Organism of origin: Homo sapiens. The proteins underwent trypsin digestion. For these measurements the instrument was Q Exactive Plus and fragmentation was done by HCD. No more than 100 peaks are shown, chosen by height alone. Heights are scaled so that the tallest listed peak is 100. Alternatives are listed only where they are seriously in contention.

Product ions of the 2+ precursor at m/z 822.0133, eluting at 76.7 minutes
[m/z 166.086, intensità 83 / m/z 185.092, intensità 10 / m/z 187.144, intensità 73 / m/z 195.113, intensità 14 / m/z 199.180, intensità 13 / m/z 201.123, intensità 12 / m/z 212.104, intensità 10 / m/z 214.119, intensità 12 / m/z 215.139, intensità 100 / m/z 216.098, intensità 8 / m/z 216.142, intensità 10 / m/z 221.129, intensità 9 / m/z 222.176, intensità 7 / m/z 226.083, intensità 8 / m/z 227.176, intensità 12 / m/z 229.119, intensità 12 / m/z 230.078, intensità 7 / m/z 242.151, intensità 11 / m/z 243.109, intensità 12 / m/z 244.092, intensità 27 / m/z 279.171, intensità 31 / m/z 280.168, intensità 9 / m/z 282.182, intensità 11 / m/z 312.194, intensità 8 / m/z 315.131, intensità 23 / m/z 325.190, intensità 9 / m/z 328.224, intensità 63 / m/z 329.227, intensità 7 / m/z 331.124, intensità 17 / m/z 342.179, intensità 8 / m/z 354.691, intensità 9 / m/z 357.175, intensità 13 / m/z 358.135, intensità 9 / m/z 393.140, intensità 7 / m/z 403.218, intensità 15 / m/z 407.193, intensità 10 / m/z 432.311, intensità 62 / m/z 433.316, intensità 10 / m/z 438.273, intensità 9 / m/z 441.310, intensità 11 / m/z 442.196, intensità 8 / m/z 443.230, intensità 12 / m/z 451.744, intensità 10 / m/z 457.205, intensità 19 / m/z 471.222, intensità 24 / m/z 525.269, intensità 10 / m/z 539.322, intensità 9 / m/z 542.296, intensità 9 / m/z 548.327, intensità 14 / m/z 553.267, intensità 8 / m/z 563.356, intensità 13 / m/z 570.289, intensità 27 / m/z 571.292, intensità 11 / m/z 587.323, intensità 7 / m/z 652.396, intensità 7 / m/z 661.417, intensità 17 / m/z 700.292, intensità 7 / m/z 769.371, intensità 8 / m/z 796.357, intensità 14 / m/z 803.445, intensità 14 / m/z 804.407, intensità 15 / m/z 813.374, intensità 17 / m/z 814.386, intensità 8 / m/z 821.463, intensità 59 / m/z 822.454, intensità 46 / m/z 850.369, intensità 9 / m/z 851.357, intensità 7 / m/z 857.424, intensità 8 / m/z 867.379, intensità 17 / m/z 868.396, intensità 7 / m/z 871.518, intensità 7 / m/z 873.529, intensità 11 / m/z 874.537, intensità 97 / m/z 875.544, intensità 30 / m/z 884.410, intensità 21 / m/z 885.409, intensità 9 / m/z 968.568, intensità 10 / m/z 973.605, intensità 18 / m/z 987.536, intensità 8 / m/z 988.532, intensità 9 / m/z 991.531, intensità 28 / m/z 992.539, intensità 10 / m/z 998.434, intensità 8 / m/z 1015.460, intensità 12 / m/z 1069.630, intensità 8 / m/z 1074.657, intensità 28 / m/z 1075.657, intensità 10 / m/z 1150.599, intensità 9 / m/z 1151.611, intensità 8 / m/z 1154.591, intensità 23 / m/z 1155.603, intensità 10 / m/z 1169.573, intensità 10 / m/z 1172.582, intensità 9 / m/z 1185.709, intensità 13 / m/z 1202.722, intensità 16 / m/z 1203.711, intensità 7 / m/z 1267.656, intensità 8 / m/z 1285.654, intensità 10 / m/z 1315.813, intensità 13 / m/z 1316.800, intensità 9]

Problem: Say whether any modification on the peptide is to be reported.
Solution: Yes, it has a SILAC label on K15.

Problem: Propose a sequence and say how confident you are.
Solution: TIIIQTVPTLMPLAK[Label:2H(4)] (confident)

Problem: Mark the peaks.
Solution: a2 187.144; b2 215.139; b2 M+1 216.142; y2 222.176; internal PLA 282.182; internal PTL 312.194; b3 328.224; b3 M+1 329.227; y4 432.311; y4 M+1 433.316; b4 441.310; y5 563.356; b6-H2O 652.396; y8 874.537; y8 M+1 875.544; y9 973.605; y10 1074.657; y10 M+1 1075.657; y11-NH3 1185.709; y11 1202.722; y12 1315.813

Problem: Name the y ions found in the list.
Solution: y2, y4, y5, y8, y9, y10, y11 and y12.

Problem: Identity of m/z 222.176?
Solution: The ion at m/z 222.176 is y2, corresponding to the last 2 residues (AK), charge 1+.